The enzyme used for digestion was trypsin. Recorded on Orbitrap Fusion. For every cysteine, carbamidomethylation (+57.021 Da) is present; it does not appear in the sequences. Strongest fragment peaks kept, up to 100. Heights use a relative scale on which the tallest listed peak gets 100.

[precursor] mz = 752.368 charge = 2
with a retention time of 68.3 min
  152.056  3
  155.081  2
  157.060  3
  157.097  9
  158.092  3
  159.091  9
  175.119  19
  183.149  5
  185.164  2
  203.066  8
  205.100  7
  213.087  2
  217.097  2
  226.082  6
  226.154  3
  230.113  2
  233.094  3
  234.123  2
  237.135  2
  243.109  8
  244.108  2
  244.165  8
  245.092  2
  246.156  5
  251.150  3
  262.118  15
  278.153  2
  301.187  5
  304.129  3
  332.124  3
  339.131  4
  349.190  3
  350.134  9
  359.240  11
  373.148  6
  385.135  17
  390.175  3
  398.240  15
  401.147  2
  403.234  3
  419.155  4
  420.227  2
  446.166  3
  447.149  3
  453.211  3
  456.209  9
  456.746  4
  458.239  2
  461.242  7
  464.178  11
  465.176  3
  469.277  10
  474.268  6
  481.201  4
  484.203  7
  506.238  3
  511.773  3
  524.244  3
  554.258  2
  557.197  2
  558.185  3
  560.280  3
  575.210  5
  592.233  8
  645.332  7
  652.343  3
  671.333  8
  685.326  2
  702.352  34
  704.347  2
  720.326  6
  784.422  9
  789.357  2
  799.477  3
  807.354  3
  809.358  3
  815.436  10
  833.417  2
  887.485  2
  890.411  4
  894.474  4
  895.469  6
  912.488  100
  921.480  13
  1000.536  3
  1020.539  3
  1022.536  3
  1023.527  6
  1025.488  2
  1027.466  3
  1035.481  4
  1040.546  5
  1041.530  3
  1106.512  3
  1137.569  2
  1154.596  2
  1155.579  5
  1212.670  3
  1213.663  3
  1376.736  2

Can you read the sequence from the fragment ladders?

Precursor: m/z 752.368; charge: 2+; neutral mass: 1502.721 Da.

y ladder, read from the C-terminal end, beginning with water plus a proton (19.018):
y1 175.119: +156.101 = R
y2 246.156: +71.037 = A
y3 359.240: +113.084 = L/I
y4 474.268: +115.028 = D
y6 645.332: +171.064 = a gap (could be G + N, in either order)
y7 702.352: +57.020 = G
y8 815.436: +113.084 = L/I
y9 912.488: +97.052 = P
y10 1040.546: +128.058 = Q
y11 1154.596: +114.050 = N
Going from the last y ion to the whole peptide (MH+): 349.13 = a gap (could be W + Y, in either order)

With a proton (1.007) as the starting point, the b ladder from the N-terminus reads:
b2 203.066: +202.059 = a gap (could be A + M, or D + S, in either order)
b3 350.134: +147.068 = F
b4 464.178: +114.044 = N
b5 592.233: +128.055 = Q

From these steps alone: [gap 202.059]FNQPLG[gap 171.064]DLAR. Read L as L or I.

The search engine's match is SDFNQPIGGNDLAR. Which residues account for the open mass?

SD weighs 202.059, for the gap of 202.059.
GN weighs 171.064, for the gap of 171.064.
Peptide mass: 1502.711 Da (calculated).

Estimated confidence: highly likely
Ions assigned: 158.092 is y1-17; 175.119 is y1; 203.066 is b2; 234.123 is internal-FN-28; 243.109 is internal-NQ; 246.156 is y2; 262.118 is internal-FN; 332.124 is b3-18; 350.134 is b3; 359.240 is y3; 390.175 is internal-FNQ; 446.166 is b4-18; 447.149 is b4-17; 456.746 is y9^2+; 464.178 is b4; 474.268 is y4; 511.773 is y10-18^2+; 554.258 is internal-PIGGND; 575.210 is b5-17; 592.233 is b5; 645.332 is y6; 685.326 is y7-17; 702.352 is y7; 815.436 is y8; 894.474 is y9-18; 895.469 is y9-17; 912.488 is y9; 1022.536 is y10-18; 1023.527 is y10-17; 1040.546 is y10; 1137.569 is y11-17; 1154.596 is y11